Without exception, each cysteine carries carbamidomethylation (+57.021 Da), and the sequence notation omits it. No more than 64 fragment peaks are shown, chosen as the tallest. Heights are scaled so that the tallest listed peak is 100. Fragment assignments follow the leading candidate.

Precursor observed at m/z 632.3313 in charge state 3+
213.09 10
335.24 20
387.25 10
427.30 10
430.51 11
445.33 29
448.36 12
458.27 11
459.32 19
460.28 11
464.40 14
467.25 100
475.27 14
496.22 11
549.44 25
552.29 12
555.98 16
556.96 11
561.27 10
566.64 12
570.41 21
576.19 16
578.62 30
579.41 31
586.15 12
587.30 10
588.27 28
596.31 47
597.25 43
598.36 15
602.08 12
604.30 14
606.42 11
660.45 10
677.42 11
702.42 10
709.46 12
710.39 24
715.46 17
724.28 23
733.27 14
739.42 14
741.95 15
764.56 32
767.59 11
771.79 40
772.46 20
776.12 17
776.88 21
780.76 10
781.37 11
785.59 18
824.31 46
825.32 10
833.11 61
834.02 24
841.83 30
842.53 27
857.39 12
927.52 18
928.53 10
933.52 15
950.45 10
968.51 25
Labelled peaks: 335.24 (y3); 448.36 (y4); 549.44 (y5); 677.42 (y6); 764.56 (y7); 927.52 (y8); 464.40 (y8++); 578.62 (y10++); 741.95 (y12++); 785.59 (y13++); 739.42 (b6); 968.51 (b8); 824.31 (b14++); 833.11 (y14-H2O++); 660.45 (y11++ or y6-NH3); 928.53 (y8 isotope)
Ranked matches: {"VLLSYYTQYSQTISTK": "99%"}
Modifications: none; Mass error: -0.2 ppm; Protein: Matrix-remodeling-associated protein 5 (MXRA5, Q9NR99); Position in protein: 451-466; Protein's organism: Homo sapiens

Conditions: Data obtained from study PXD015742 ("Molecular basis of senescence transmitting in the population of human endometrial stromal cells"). The origin of the sample is Homo sapiens. Sample conditions: strain: endometrial stromal cells from menstrual blood; material: conditioned medium (secretome); treatment: sublethal H2O2 oxidative stress (senescent); time: 7 days after oxidative stress; medium: serum-free DMEM/F12, 16 h conditioning. The peptides result from digestion with trypsin. The mass spectrometer was LTQ Orbitrap Velos. Low-resolution MS/MS; allow 0.5 m/z on fragment masses.